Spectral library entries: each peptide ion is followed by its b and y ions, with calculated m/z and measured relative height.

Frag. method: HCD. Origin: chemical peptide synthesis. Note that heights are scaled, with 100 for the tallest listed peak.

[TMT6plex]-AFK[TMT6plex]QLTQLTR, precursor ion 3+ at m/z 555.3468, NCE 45
'175.119','100' = y1; '276.167','16' = y2; '301.207','50' = b1; '403.270','48' = b3^2; '448.276','25' = b2; '467.300','76' = b4^2
'517.309','12' = y4; '523.842','37' = b5^2; '574.366','30' = b6^2; '608.882','4' = y8^2; '618.357','23' = y5; '638.395','17' = b7^2
'682.417','7' = y9^2; '694.937','2' = b8^2; '731.441','19' = y6; '745.461','6' = b9^2; '805.534','3' = b3; '859.500','16' = y7
'933.592','3' = b4; '1147.724','1' = b6; '1216.757','2' = y8

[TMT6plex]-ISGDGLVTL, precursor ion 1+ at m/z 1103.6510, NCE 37
'343.254','55' = b1; '430.286','30' = b2; '487.308','10' = b3; '602.335','100' = b4; '659.356','95' = b5; '772.440','79' = b6
'871.509','28' = b7; '972.556','9' = b8

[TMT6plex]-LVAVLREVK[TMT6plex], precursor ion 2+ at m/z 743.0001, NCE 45
'343.254','100' = b1; '376.276','55' = y1; '441.310','7' = b6^2; '442.323','60' = b2; '475.344','21' = y2; '513.360','86' = b3
'522.342','5' = y7^2; '604.387','20' = y3; '612.428','60' = b4; '725.512','24' = b5; '760.488','4' = y4; '873.572','6' = y5
'881.613','11' = b6; '972.640','9' = y6; '1010.656','7' = b7; '1043.677','16' = y7; '1109.724','3' = b8; '1142.746','15' = y8

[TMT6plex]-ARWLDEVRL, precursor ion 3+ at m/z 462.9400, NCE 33
'132.102','5' = y1; '229.158','24' = b2^2; '322.198','5' = b3^2; '387.271','43' = y3; '436.253','100' = b5^2; '500.774','95' = b6^2
'516.314','38' = y4; '550.309','24' = b7^2; '631.341','48' = y5; '744.425','14' = y6; '930.504','5' = y7

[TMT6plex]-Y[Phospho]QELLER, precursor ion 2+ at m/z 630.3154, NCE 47
'175.119','100' = y1; '304.162','15' = y2; '417.246','11' = y3; '473.200','36' = b1; '530.330','18' = y4; '601.258','39' = b2
'659.372','3' = y5; '730.301','70' = b3; '787.431','3' = y6; '843.385','14' = b4; '956.469','2' = b5

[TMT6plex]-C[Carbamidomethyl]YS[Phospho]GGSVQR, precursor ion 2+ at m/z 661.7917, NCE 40
'175.119','100' = y1; '303.178','12' = y2; '390.201','58' = b1; '402.246','7' = y3; '489.278','7' = y4; '546.299','8' = y5
'553.264','17' = b2; '603.321','46' = y6; '834.305','2' = b5

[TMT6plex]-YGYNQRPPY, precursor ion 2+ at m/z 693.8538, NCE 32
'182.081','1' = y1; '279.134','30' = y2; '376.187','97' = y3; '393.234','21' = b1; '450.255','13' = b2; '497.741','4' = y8^2
'506.264','100' = b6^2; '532.288','8' = y4; '554.790','6' = b7^2; '603.317','3' = b8^2; '613.318','21' = b3; '660.346','6' = y5
'727.361','22' = b4; '774.389','9' = y6; '855.420','23' = b5; '937.453','5' = y7; '994.474','95' = y8; '1011.521','23' = b6

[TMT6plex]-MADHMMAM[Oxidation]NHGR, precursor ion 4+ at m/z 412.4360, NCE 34
'175.119','13' = y1; '185.103','18' = y3^2; '232.140','47' = y2; '242.125','4' = y4^2; '315.642','2' = y5^2; '342.670','59' = b4^2
'351.161','5' = y6^2; '361.211','11' = b1; '367.490','2' = y9^3; '369.199','22' = y3; '408.191','27' = b5^2; '416.681','5' = y7^2
'432.248','12' = b2; '473.711','8' = b6^2; '482.202','7' = y8^2; '483.242','19' = y4; '509.230','6' = b7^2; '547.275','100' = b3
'630.278','2' = y5; '684.334','18' = b4; '701.315','4' = y6; '815.374','2' = b5; '832.355','1' = y7

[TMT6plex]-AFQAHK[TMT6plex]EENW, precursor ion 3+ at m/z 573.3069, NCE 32
'205.097','31' = y1; '301.207','10' = b1; '319.140','12' = y2; '392.719','37' = b5^2; '448.276','27' = b2; '536.275','15' = y6^2
'571.348','88' = b6^2; '576.334','97' = b3; '635.869','39' = b7^2; '647.371','100' = b4; '700.390','53' = b8^2; '757.412','54' = b9^2
'784.430','22' = b5; '934.483','58' = y5; '1071.542','19' = y6

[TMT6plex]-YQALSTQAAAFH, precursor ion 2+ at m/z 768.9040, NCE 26
'156.077','100' = y1; '303.145','52' = y2; '374.182','21' = y3; '393.234','5' = b1; '445.219','10' = y4; '516.257','7' = y5
'521.292','6' = b2; '592.329','6' = b3; '644.315','1' = y6; '705.413','17' = b4; '745.363','3' = y7; '792.445','9' = b5
'832.395','3' = y8; '893.493','6' = b6; '945.479','2' = y9; '1016.516','2' = y10; '1021.552','9' = b7; '1092.589','13' = b8
'1144.575','2' = y11; '1163.626','21' = b9; '1234.663','37' = b10; '1381.731','32' = b11

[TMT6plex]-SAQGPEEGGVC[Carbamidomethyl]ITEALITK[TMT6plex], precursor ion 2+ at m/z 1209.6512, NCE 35
'317.202','30' = b1; '376.276','78' = y1; '388.239','39' = b2; '477.323','100' = y2; '516.298','78' = b3; '573.319','50' = b4
'590.407','55' = y3; '703.492','33' = y4; '774.529','37' = y5; '799.415','39' = b6; '903.571','18' = y6; '928.457','50' = b7
'985.479','20' = b8; '1004.619','38' = y7; '1042.500','27' = b9; '1117.703','11' = y8; '1141.569','46' = b10; '1277.734','29' = y9
'1301.599','26' = b11; '1376.802','6' = y10; '1414.683','20' = b12; '1433.823','8' = y11; '1490.845','29' = y12; '1515.731','8' = b13
'1619.888','9' = y13; '1644.774','13' = b14; '1715.811','15' = b15; '1828.895','13' = b16; '1845.983','9' = y15; '1903.004','12' = y16
'1941.979','9' = b17

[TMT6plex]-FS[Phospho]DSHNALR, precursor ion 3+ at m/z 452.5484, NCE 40
'175.119','77' = y1; '288.203','14' = y2; '305.675','26' = y5^2; '349.191','11' = y6^2; '359.240','38' = y3; '377.239','12' = b1
'473.283','100' = y4; '610.342','8' = y5; '659.264','1' = b3; '697.374','2' = y6

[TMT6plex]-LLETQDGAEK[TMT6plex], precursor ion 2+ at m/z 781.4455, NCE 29
'343.254','41' = b1; '376.276','28' = y1; '456.338','25' = b2; '505.318','8' = y2; '576.355','3' = y3; '585.381','40' = b3
'633.377','100' = y4; '686.429','12' = b4; '748.404','19' = y5; '814.487','12' = b5; '876.462','10' = y6; '929.514','82' = b6
'977.510','33' = y7; '986.536','2' = b7; '1057.573','7' = b8; '1106.553','23' = y8; '1186.615','18' = b9; '1219.637','34' = y9